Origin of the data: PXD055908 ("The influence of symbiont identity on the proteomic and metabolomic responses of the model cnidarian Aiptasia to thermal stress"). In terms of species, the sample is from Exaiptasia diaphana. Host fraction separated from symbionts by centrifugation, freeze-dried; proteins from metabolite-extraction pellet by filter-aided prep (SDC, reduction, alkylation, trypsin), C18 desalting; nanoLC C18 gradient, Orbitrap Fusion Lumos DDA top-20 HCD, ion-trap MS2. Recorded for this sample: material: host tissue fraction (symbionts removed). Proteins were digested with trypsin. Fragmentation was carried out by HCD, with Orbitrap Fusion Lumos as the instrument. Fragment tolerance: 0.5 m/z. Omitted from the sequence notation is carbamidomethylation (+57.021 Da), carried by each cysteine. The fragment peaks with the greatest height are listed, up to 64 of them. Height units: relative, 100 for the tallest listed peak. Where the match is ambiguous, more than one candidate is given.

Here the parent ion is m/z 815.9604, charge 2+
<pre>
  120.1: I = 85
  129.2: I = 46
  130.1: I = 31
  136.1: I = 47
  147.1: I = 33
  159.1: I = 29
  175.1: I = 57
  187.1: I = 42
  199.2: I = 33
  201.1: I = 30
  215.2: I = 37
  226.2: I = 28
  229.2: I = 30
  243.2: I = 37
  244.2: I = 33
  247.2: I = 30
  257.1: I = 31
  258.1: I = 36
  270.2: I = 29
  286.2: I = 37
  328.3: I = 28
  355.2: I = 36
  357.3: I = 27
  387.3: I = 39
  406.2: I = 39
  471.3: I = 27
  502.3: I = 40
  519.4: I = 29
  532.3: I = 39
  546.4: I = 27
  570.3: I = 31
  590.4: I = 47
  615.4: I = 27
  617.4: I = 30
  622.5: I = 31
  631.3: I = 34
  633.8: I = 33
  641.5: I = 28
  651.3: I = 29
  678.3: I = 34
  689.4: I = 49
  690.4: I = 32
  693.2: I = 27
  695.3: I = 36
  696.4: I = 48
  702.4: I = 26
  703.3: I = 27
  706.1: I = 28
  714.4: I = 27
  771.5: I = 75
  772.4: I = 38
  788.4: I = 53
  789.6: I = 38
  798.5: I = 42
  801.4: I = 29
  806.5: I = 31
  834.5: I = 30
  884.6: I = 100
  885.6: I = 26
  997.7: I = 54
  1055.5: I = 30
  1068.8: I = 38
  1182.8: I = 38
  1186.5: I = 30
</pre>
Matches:
- GEVYNAILGLVDIVR (99%)
Mods: none; Molecular formula: C74H123N19O22; Precursor error: -1.7 ppm; Share of listed intensity explained: 31%; Bond coverage: 11 of 14; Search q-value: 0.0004; Source protein: Poly [ADP-ribose] polymerase (A0A913WZX8); Position in protein: 534-548; Organism: Exaiptasia diaphana
Assignments: 136.1 -> imm. Y | 159.1 -> a2 | 175.1 -> y1 | 187.1 -> b2 | 258.1 -> a3 | 286.2 -> b3 | 387.3 -> y3 | 502.3 -> y4 | 714.4 -> y6 | 771.5 -> y7 | 772.4 -> y7 isotope | 884.6 -> y8 | 885.6 -> y8 isotope | 997.7 -> y9 | 1068.8 -> y10 | 1182.8 -> y11